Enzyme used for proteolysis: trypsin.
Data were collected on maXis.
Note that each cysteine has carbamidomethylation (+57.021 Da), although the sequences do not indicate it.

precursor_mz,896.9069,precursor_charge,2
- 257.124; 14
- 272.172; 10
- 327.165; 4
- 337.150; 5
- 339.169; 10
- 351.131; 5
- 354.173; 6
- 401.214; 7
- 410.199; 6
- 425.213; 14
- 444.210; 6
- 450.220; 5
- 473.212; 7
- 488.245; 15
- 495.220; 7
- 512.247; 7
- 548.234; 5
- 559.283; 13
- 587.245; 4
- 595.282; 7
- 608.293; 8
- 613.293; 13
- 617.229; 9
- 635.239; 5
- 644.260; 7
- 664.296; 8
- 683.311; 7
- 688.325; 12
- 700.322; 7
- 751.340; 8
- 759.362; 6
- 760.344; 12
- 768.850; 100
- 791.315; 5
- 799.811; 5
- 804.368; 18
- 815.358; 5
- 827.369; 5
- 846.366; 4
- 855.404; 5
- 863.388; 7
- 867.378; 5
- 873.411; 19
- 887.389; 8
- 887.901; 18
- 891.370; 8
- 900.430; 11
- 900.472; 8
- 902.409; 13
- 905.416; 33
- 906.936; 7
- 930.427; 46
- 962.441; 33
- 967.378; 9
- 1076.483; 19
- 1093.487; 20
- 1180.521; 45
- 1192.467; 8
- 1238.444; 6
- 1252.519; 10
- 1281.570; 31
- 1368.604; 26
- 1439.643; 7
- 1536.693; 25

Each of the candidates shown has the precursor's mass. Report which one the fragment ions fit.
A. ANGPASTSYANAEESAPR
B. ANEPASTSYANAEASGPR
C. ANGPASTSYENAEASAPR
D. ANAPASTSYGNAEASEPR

ANAPASTSYGNAEASEPR (D). Looking at matched b and y ions, we get 6 for A, 2 for B, 2 for C and 23 for D.

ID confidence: very high, 99%
Explained peaks: 272.172 (y2), 401.214 (y3), 488.245 (y4), 559.283 (y5), 688.325 (y6), 759.362 (y7), 873.411 (y8), 930.427 (y9), 1093.487 (y10), 1180.521 (y11), 1281.570 (y12), 1368.604 (y13), 1439.643 (y14), 1536.693 (y15), 768.850 (y15²⁺), 804.368 (y16²⁺), 257.124 (b3), 354.173 (b4), 425.213 (b5), 512.247 (b6), 613.293 (b7), 700.322 (b8), 863.388 (b9), 337.150 (b4-NH3), 495.220 (b6-NH3), 595.282 (b7-H2O), 846.366 (b9-NH3), 887.901 (precursor-H2O²⁺), 327.165 (internal APAS), 444.210 (internal PASTS)